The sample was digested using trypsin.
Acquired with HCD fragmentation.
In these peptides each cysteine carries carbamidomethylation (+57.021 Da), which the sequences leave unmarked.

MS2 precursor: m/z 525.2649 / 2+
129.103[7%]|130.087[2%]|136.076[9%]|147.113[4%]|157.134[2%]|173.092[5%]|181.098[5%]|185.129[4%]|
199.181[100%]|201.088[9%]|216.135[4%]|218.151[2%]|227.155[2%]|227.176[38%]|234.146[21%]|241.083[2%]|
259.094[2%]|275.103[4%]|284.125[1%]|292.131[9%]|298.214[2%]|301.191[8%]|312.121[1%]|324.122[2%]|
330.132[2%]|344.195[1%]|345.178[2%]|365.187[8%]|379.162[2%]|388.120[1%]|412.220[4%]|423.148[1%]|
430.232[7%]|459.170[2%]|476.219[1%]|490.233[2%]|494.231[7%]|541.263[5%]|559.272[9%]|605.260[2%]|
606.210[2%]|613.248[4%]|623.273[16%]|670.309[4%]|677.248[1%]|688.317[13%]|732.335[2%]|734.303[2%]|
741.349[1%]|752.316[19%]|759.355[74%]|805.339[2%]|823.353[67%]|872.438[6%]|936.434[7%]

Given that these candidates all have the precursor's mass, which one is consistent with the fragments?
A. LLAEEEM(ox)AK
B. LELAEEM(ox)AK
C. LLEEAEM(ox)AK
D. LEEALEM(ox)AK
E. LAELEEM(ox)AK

Answer: A

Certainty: confident
Marked peaks:
147.113 y1
218.151 y2
365.187 y3
494.231 y4
623.273 y5
752.316 y6
823.353 y7
936.434 y8
227.176 b2
298.214 b3
129.103 y1-H2O
130.087 y1-NH3
301.191 y3-CH4SO
430.232 y4-CH4SO
476.219 y4-H2O
559.272 y5-CH4SO
605.260 y5-H2O
688.317 y6-CH4SO
734.303 y6-H2O
759.355 y7-CH4SO
805.339 y7-H2O
872.438 y8-CH4SO
199.181 a2
157.134 int(LA-CO)
173.092 int(AE-CO)
185.129 int(LA)
201.088 int(AE)
241.083 int(EE-H2O)
259.094 int(EE)
312.121 int(AEE-H2O)
330.132 int(AEE)
459.170 int(AEEE)